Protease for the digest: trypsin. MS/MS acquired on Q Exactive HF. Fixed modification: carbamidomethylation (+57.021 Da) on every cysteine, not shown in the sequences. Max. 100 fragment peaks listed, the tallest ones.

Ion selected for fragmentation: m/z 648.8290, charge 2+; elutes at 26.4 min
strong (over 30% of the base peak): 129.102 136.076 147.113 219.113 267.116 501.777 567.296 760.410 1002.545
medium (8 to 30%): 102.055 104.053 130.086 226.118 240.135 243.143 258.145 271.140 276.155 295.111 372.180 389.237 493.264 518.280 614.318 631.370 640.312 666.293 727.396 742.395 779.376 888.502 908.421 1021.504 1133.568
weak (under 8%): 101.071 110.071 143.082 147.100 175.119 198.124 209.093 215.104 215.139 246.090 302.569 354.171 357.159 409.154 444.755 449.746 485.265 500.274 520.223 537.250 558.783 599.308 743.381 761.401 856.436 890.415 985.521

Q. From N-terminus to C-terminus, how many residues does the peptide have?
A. It contains 10 residues.

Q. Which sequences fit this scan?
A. {"YMNKELELEK": "confident, 99%"}

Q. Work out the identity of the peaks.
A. a2 267.12; immonium Y 136.08; y8 1002.55; y1 147.11; y1-H2O 129.10; y6 760.41; y9^2+ 567.30; y8^2+ 501.78; y7 888.50; y2-H2O 258.15; y1-NH3 130.09; b2 295.11; p-NH3^2+ 640.31; y3 389.24; y2 276.16; y5 631.37; b7 908.42; int. NK 243.14; immonium E 102.06; y6-H2O 742.40; b8 1021.50; immonium M 104.05; y4 518.28; y8-NH3^2+ 493.26; b5 666.29; b6 779.38; y8-NH3 985.52; b3 409.15; y4-H2O 500.27; int. MN 246.09; y7^2+ 444.76; b4 537.25; y9-NH3^2+ 558.78; b7-H2O 890.42; y6-NH3 743.38; b4-NH3 520.22

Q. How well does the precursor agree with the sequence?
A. The error is +0.2 ppm relative to the theoretical m/z of 648.8288.

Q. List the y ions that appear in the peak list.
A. y1, y2, y3, y4, y5, y6, y7, y8 and y9.

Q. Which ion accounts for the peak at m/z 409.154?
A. m/z 409.154 is labelled b3, which refers to the first 3 residues (YMN), charge 1+.